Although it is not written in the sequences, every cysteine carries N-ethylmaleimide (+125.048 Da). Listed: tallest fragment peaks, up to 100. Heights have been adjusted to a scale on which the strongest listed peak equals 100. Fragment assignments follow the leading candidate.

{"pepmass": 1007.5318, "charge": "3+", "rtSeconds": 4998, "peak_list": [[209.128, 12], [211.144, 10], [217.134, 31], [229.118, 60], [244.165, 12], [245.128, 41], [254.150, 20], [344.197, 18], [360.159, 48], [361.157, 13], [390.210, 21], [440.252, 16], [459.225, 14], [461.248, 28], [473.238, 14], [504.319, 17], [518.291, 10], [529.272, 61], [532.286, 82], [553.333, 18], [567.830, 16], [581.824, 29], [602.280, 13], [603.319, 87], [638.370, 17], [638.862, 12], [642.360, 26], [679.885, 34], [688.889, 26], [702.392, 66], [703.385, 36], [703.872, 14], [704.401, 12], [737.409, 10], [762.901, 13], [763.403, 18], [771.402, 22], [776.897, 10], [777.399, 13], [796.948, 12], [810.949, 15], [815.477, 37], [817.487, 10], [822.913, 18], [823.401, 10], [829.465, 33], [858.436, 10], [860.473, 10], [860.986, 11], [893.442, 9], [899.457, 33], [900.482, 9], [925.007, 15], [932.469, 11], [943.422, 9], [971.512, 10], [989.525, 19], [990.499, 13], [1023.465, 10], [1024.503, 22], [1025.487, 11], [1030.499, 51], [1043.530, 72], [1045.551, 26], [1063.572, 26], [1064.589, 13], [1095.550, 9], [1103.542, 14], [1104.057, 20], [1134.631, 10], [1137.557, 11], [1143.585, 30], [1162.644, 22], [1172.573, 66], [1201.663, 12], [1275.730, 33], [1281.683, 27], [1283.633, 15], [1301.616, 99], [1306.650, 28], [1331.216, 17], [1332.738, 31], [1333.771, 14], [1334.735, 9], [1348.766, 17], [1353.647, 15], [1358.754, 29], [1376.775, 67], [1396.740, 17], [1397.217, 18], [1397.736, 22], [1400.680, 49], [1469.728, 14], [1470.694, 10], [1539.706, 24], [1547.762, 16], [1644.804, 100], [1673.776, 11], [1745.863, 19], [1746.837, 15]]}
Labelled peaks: 390.21 is y_4; 461.25 is y_5; 532.29 is y_6; 603.32 is y_7; 702.39 is y_8; 815.48 is y_9; 1043.53 is y_10; 1172.57 is y_11; 1301.62 is y_12; 1400.68 is y_13; 1547.76 is y_14; 1644.80 is y_15; 822.91 is y_15(2+); 1745.86 is y_16; 1281.68 is y_23(2+); 1331.22 is y_24(2+); 1396.74 is y_25(2+); 229.12 is b_2; 360.16 is b_3; 459.23 is b_4; 829.47 is b_7; 1063.57 is b_9; 1162.64 is b_10; 581.82 is b_10(2+); 1275.73 is b_11; 638.37 is b_11(2+); 1376.78 is b_12; 688.89 is b_12(2+); 737.41 is b_13(2+); 810.95 is b_14(2+); 860.47 is b_15(2+); 925.01 is b_16(2+); 989.53 is b_17(2+); 1103.54 is b_18(2+); 1045.55 is b_9-H2O; 1358.75 is b_12-H2O; 679.89 is b_12-H2O(2+); 217.13 is internal-PF-CO; 245.13 is internal-PF; 344.20 is internal-PFV; 473.24 is internal-PFVE; 602.28 is internal-PFVEE
Best hit: DIMVTIRPHVLTPFVEECLVAAAGGTR
Match confidence: confident, 99%
Share of listed intensity explained: 60%
Bond coverage: 19 of 26
Source protein: Electrogenic aspartate/glutamate antiporter SLC25A13, mitochondrial (Slc25a13, F1LZW6)
Residues: 185-211
Precursor neutral mass: 3019.574 Da
Order not shown by the fragments: D1-I2, T5-R7, P8-H9, G24-R27

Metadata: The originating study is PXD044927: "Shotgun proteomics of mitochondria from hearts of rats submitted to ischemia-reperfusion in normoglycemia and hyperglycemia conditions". This one is from Rattus norvegicus. Sample details: material: cardiac mitochondria; treatment: ex vivo ischemia-reperfusion; medium: hyperglycemic Krebs-Henseleit buffer. Protease used: trypsin. The measurements were made on Q Exactive HF.